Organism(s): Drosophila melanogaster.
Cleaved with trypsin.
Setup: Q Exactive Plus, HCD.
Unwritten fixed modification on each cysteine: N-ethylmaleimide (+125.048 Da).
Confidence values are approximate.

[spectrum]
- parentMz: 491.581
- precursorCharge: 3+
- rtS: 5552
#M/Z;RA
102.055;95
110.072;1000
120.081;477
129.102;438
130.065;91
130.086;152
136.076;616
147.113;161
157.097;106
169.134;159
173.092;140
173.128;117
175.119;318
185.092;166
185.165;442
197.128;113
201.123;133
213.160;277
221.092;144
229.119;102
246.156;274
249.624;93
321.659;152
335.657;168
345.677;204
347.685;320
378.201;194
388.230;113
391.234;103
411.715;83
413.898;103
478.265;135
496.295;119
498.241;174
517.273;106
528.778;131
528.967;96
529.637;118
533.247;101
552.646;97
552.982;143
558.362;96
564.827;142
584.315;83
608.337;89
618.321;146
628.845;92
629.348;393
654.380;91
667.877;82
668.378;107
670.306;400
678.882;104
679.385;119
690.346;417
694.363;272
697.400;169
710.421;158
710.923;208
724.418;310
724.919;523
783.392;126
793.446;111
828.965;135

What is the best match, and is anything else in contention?
FNDRHIPDSPFK
P(correct): 0.99
Alternative assignments: -

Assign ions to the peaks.
110.072: imm(H), 120.081: imm(F), 129.102: y1-H2O+, 690.346: y6+, 670.306: b5+, 345.677: y6++, 498.241: b8++, 335.657: b5++, 147.113: y1+, 130.086: y1-NH3+, 478.265: y4+, 783.392: b6+, 391.234: y3+, 533.247: b4+

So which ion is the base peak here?
The signal at m/z 110.072 is annotated imm(H): the immonium ion of histidine.

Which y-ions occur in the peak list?
y1, y3, y4 and y6.

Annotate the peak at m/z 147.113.
Assignment for m/z 147.113: y1+, i.e. the last residue (K), charge 1+.

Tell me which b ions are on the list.
b4, b5, b6 and b8.